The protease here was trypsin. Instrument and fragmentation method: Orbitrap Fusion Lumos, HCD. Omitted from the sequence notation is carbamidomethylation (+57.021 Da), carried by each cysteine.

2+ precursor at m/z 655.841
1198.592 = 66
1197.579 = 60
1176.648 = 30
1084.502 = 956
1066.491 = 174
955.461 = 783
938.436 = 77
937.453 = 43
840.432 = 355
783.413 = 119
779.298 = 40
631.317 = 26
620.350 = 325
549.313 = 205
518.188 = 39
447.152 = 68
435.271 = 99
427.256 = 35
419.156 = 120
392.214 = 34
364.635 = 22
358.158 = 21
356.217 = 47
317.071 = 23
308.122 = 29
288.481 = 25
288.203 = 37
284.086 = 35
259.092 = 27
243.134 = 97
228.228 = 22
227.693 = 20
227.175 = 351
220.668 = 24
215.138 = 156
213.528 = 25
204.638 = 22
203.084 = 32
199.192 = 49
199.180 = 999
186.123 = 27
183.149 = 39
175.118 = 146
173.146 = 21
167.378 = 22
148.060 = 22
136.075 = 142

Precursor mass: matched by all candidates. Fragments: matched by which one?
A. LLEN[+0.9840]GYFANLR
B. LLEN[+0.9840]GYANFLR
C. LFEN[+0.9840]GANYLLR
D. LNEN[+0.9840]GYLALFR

Select B (LLEN[+0.9840]GYANFLR). Tally of matched b and y ions: 11 for A, 13 for B, 3 for C and 3 for D.

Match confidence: firm, 99%
Peak annotations: {"199.180": "a2", "1084.502": "y9", "955.461": "y8", "840.432": "y7", "227.175": "b2", "620.350": "y5", "549.313": "y4", "1066.491": "y9-H2O", "215.138": "internal LE-CO", "175.118": "y1", "136.075": "immonium Y", "783.413": "y6", "435.271": "y3", "243.134": "internal LE", "938.436": "y8-NH3", "1198.592": "y10 isotope", "1197.579": "y10", "356.217": "b3", "288.203": "y2", "392.214": "y6^2", "358.158": "internal LEN[+0.9840]"}